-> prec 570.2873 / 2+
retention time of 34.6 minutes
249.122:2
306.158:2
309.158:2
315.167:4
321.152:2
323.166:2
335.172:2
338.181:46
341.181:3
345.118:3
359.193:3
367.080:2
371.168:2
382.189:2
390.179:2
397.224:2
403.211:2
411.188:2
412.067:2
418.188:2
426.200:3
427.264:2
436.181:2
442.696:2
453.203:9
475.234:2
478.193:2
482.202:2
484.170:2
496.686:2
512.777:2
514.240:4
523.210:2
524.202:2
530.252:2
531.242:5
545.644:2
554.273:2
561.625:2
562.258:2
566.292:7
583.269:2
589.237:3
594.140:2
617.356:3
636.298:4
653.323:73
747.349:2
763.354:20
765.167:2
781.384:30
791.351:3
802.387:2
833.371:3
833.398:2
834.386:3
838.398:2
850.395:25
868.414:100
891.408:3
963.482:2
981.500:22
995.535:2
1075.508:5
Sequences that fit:
- ASLSQSLDYR 99%
PTMs: none
Elemental formula: C48H78N14O18
Precursor mass error: -1.6 ppm
Explained intensity: 72%
Bond coverage: 7 of 9
Measured neutral mass: 1138.560 Da
Order not shown by the fragments: A1-S2, Y9-R10
Peak labels:
- y2-17, 321.152
- y2, 338.181
- b4-18, 341.181
- b4, 359.193
- y6-18(2+), 382.189
- y7-17(2+), 426.200
- y3-17, 436.181
- y3, 453.203
- y4, 566.292
- y5-17, 636.298
- y5, 653.323
- y6, 781.384
- b8, 802.387
- y7-18, 850.395
- y7, 868.414
- y8-18, 963.482
- y8, 981.500

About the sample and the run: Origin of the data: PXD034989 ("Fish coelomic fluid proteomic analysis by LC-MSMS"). Proteins were cut into peptides with trypsin. Mass spectrometer used: timsTOF Pro.